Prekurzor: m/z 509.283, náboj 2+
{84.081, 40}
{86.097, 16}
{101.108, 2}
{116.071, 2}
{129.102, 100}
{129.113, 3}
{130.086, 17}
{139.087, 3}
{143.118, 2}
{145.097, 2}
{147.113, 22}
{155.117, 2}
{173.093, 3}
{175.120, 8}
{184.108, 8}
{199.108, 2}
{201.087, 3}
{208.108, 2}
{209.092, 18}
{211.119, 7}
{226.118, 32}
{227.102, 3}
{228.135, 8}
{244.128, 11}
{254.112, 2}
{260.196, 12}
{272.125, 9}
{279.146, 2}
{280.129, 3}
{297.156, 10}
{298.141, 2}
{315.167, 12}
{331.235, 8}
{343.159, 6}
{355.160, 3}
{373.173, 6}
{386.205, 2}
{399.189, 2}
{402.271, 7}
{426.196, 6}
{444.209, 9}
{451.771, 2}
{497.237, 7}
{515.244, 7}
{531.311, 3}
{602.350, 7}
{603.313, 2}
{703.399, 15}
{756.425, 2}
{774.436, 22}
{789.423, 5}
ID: DKATAEAALK
Confidence in the match: near certain
Chemical formula: C43H76N12O16
Theoretical neutral mass: 1016.5502 Da
Explained intensity: 77%
Bond coverage: 9 of 9
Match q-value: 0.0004
Peak identities: 147.113 (y1), 260.196 (y2), 331.235 (y3), 402.271 (y4), 531.311 (y5), 602.350 (y6), 703.399 (y7), 774.436 (y8), 451.771 (y9++), 244.128 (b2), 315.167 (b3), 129.102 (y1-H2O), 130.086 (y1-NH3), 756.425 (y8-H2O), 226.118 (b2-H2O), 227.102 (b2-NH3), 297.156 (b3-H2O), 298.141 (b3-NH3), 399.189 (b4-NH3), 145.097 (int(AT-CO)), 173.093 (int(AT)), 201.087 (int(AE)), 254.112 (int(AEA-H2O)), 272.125 (int(AEA)), 343.159 (int(AEAA)), 373.173 (int(ATAE)), 84.081 (immonium K-NH3), 86.097 (immonium L/I), 101.108 (immonium K)

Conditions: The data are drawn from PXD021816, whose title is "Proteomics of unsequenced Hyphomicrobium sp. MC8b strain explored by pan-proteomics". The sample analysed here came from Hyphomicrobium sp. MC8b. For digestion, trypsin was used. MS instrument: Q Exactive HF.